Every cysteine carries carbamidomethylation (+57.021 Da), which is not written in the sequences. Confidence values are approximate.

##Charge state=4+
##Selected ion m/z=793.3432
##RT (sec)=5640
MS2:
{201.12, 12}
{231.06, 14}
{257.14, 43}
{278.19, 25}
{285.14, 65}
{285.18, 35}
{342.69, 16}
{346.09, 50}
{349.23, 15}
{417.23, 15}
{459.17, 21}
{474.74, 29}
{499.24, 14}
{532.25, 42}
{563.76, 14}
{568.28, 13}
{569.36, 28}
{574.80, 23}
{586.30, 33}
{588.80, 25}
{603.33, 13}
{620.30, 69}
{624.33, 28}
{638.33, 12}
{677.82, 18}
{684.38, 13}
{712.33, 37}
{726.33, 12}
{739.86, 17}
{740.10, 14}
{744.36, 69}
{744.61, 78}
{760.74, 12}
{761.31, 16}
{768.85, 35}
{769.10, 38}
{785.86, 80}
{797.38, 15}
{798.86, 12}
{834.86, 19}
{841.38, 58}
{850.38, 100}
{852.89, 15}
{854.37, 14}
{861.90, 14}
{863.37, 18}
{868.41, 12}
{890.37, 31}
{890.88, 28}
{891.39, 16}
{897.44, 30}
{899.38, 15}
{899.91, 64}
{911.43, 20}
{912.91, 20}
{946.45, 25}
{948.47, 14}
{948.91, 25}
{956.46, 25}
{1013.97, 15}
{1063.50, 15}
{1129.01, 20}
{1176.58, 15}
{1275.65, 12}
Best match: HFSTLK[Label:2H(4)]DDDLVEFS[Phospho]DLES[Phospho]EDDER[Label:13C(6)]PR[Label:13C(6)], 0.99
Molecular formula: C115[13C]12H190[2H]4N34O56P2 | Theoretical neutral mass: 3169.3507 Da | Matched intensity: 46% | Protein: Chromodomain-helicase-DNA-binding protein 8 (CHD8, Q9HCK8) | Residues: 1407-1431 | Precursor neutral mass: 3169.344 Da | Residues the ladder does not order: H1-F2, S3-L5, K6-D7, E12-D20, E22-R23, P24-R25
Marked peaks:
- 620.30: y10-H3PO4++
- 285.14: b2
- 346.09: internal DDD
- 257.14: a2
- 532.25: b9++
- 769.10: p-H3PO4++++ isotope
- 768.85: p-H3PO4++++
- 285.18: y4++
- 586.30: b5
- 474.74: b8++
- 569.36: y4
- 948.91: y15-H3PO4++
- 588.80: b10++
- 278.19: y2
- 459.17: internal DDDL
- 911.43: y7-NH3
- 677.82: y11-H3PO4++
- 342.69: y5++
- 761.31: y12-H3PO4++
- 899.38: y14-H3PO4++
- 1063.50: b9
- 417.23: b7++
- 1176.58: b10
- 231.06: internal DD
- 499.24: y8-H3PO4++
- 563.76: y9-H3PO4++
- 948.47: b8
- 684.38: y5
- 568.28: b5-H2O
- 638.33: b11++
- 1275.65: b11
- 868.41: b15-H3PO4++

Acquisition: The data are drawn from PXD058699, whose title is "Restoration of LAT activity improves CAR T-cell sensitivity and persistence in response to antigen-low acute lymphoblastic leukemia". The sample under study is from Homo sapiens. The sample: strain: Jurkat (CD22BBz CAR clone) co-incubated with NALM6; material: cells; time: 15 min co-incubation; extract: phosphopeptides (TiO2 and Fe-NTA enrichment); fraction: high pH fraction 5. Proteins were digested with trypsin. The mass spectrometer used was Q Exactive HF-X, with HCD as the fragmentation method.